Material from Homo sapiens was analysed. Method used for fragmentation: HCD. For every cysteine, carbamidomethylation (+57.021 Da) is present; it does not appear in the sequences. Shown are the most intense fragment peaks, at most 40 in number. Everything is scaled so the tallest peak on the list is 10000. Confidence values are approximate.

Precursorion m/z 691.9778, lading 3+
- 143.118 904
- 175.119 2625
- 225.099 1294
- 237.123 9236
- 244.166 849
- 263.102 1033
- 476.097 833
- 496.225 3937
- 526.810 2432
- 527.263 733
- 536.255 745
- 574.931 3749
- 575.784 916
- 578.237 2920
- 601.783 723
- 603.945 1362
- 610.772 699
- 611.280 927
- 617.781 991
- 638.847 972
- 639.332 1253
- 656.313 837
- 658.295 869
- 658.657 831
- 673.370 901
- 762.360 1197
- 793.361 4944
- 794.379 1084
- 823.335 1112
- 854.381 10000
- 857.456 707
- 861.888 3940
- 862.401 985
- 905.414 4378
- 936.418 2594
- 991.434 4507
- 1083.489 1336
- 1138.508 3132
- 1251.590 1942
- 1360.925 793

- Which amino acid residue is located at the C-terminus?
  Residue: arginine (R).

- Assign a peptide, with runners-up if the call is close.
  1) TYSHGNYLFHYICQDR [99%]

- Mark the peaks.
  y1	175.12
internal-SH	225.10
a2	237.12
y7^2+	496.23
y13^3+	574.93
y4	578.24
b10-H2O^2+	601.78
y14^3+	603.95
b10^2+	610.77
y9-NH3^2+	617.78
y15^3+	658.30
y12^2+	793.36
b7	823.34
y6	854.38
y13^2+	861.89
y14^2+	905.41
b8	936.42
y7	991.43
b9	1083.49
y8	1138.51
y9	1251.59